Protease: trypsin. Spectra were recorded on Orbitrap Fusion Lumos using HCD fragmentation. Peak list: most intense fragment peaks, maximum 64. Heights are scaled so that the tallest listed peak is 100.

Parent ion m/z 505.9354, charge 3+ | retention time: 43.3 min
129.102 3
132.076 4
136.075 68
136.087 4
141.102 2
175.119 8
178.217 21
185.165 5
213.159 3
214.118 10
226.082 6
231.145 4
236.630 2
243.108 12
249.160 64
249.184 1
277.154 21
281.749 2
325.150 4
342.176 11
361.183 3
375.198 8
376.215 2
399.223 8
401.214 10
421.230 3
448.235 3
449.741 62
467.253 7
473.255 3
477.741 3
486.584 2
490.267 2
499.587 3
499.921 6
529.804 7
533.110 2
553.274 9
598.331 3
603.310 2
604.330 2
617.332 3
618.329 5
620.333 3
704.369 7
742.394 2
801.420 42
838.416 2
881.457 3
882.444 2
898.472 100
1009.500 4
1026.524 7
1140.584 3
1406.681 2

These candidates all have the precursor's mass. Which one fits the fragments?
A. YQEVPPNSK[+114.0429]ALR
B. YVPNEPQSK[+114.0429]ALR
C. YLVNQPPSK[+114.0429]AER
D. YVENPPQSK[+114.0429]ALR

C
Matched b and y ions per candidate: 1 for A, 1 for B, 14 for C and 1 for D.

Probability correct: 0.99
Ions assigned:
175.119 y1
375.198 y3
617.332 y4
704.369 y5
801.420 y6
401.214 y6²⁺
898.472 y7
449.741 y7²⁺
1026.524 y8
1140.584 y9
620.333 y10²⁺
277.154 b2
490.267 b4
618.329 b5
1009.500 y8-NH3
881.457 b8-H2O
882.444 b8-NH3
249.160 a2
185.165 internal LV-CO
213.159 internal LV
214.118 internal VN
243.108 internal NQ
342.176 internal VNQ
136.075 imm. Y